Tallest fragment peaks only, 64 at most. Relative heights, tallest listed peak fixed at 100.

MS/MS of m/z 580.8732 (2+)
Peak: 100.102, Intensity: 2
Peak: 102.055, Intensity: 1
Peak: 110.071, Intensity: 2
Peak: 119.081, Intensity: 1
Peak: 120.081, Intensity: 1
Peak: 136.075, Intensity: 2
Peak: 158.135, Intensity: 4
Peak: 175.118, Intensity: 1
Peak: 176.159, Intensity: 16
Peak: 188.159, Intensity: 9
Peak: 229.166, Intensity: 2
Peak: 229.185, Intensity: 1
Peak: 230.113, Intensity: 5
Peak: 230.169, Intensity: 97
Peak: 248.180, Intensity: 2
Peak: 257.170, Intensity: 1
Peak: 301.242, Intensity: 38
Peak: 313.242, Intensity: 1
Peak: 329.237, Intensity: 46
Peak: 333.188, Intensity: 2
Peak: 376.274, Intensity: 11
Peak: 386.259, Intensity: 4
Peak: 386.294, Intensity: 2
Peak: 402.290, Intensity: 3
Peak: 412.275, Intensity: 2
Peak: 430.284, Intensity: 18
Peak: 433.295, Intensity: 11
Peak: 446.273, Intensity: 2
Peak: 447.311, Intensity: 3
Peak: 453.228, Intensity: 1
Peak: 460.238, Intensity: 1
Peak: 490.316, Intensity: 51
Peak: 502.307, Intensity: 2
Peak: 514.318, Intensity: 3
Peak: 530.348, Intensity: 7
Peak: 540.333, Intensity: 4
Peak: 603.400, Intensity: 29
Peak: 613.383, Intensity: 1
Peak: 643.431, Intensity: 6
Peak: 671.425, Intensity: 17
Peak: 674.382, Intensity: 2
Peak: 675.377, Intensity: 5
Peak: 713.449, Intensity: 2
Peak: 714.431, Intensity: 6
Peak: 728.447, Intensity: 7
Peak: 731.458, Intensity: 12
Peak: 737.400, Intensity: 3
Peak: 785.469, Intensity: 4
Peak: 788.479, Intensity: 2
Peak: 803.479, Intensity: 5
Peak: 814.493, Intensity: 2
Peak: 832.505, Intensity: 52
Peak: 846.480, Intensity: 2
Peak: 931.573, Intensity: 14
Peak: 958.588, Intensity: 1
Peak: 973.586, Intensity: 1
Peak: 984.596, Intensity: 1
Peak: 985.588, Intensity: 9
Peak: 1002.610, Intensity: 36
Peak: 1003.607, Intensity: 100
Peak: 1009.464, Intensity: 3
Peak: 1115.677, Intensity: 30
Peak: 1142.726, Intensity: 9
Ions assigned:
mz,ion
376.274,y1
433.295,y2
490.316,y3
603.400,y4
731.458,y5
832.505,y6
329.237,b1
430.284,b2
671.425,b4
728.447,b5
785.469,b6
714.431,y5-17
814.493,y6-18
412.275,b2-18
540.333,b3-18
301.242,a1
402.290,a2
530.348,a3
643.431,a4
230.113,internal TQ
230.169,intact tag
Best match: [+229.1629]-VTQLGGK[+229.1629] (99%)
Calculated monoisotopic mass: 1159.7331 Da; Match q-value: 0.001; Protein match: Glutamate dehydrogenase (NEMVEDRAFT_v1g227888, A7RFX2); Organism: Nematostella vectensis; Observed mass: 1159.732 Da; Residues the ladder does not order: none

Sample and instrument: The sample was sourced from Nematostella vectensis. Recorded for this sample: material: decellularized mesoglea (extracellular matrix). Digestion protease: trypsin. Instrument for these spectra: Q Exactive.